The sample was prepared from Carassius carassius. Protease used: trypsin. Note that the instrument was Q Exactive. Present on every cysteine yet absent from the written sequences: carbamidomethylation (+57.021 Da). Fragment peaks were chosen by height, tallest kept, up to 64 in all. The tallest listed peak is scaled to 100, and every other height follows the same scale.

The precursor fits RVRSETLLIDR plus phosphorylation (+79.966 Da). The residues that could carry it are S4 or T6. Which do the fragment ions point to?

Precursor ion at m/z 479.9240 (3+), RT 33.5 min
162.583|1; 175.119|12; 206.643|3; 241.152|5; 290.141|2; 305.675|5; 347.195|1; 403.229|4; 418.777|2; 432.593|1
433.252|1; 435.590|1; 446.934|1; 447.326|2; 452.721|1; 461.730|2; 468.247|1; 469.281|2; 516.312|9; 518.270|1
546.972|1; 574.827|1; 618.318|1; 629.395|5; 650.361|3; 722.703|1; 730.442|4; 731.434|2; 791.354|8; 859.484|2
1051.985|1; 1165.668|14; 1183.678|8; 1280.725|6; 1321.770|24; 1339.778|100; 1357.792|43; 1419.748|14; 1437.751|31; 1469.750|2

Judged by y6 at 730.442 and y7 at 859.484, the fit is to S4 and not to T6. The modification is assigned to S4: RVRS(+79.97)ETLLIDR.

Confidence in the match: almost certain
Ion assignments: 175.119 (y1), 290.141 (y2), 403.229 (y3), 516.312 (y4), 629.395 (y5), 730.442 (y6), 859.484 (y7), 206.643 (b3++), 461.730 (b7++), 518.270 (b8++), 1183.678 (y10-H3PO4), 241.152 (b4-H3PO4++), 305.675 (b5-H3PO4++), 791.354 (b6-H2O), 452.721 (b7-H2O++), 469.281 (b8-H3PO4++), 1165.668 (b10-H3PO4), 1437.751 (prec)